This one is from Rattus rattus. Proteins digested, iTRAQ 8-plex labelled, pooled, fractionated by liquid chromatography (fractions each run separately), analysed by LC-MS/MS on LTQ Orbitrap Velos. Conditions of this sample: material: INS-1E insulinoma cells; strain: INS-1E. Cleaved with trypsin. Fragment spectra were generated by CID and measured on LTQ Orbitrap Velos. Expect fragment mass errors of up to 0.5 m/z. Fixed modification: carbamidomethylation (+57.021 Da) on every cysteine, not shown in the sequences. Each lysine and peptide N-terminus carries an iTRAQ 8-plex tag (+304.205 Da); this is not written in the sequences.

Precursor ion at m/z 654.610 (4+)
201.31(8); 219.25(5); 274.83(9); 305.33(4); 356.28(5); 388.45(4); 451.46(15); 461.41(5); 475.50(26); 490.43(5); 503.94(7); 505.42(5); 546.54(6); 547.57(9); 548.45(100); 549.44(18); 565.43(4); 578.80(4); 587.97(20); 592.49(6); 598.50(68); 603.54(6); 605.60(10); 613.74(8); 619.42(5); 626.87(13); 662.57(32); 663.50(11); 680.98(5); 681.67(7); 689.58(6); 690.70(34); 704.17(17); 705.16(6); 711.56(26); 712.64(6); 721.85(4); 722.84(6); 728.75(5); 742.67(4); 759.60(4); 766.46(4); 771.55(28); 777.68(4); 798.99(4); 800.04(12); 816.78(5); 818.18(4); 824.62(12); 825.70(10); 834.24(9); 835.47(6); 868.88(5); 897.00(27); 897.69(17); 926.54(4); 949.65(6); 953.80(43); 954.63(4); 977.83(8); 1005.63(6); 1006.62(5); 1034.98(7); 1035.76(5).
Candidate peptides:
1) RPFEDGLGDDKDPNK (confidence 98%)
Mods: only the fixed ones
Theoretical neutral mass: 2614.4119 Da
Share of listed intensity explained: 39%
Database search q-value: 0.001
Order taken from the database: P2-D5, G6-D10
Interpreted peaks:
201.31(8) "none"; 219.25(5) "none"; 274.83(9) "none"; 305.33(4) "none"; 356.28(5) "none"; 388.45(4) "none"; 451.46(15) "y1"; 461.41(5) "b1"; 475.50(26) "b5++"; 490.43(5) "none"; 503.94(7) "none"; 505.42(5) "none"; 546.54(6) "none"; 547.57(9) "y2-H2O"; 548.45(100) "y2-NH3"; 549.44(18) "y2-NH3 isotope"; 565.43(4) "y2"; 578.80(4) "none"; 587.97(20) "none"; 592.49(6) "none"; 598.50(68) "none"; 603.54(6) "none"; 605.60(10) "y5++"; 613.74(8) "none"; 619.42(5) "none"; 626.87(13) "none"; 662.57(32) "y3"; 663.50(11) "y3 isotope"; 680.98(5) "none"; 681.67(7) "none"; 689.58(6) "none"; 690.70(34) "none"; 704.17(17) "b10++"; 705.16(6) "none"; 711.56(26) "y7-H2O++"; 712.64(6) "none"; 721.85(4) "none"; 722.84(6) "none"; 728.75(5) "none"; 742.67(4) "none"; 759.60(4) "y4-H2O"; 766.46(4) "none"; 771.55(28) "none"; 777.68(4) "y4"; 798.99(4) "none"; 800.04(12) "none"; 816.78(5) "none"; 818.18(4) "none"; 824.62(12) "none"; 825.70(10) "none"; 834.24(9) "y10++"; 835.47(6) "none"; 868.88(5) "none"; 897.00(27) "none"; 897.69(17) "none"; 926.54(4) "none"; 949.65(6) "b5"; 953.80(43) "none"; 954.63(4) "none"; 977.83(8) "b12++"; 1005.63(6) "none"; 1006.62(5) "none"; 1034.98(7) "none"; 1035.76(5) "none".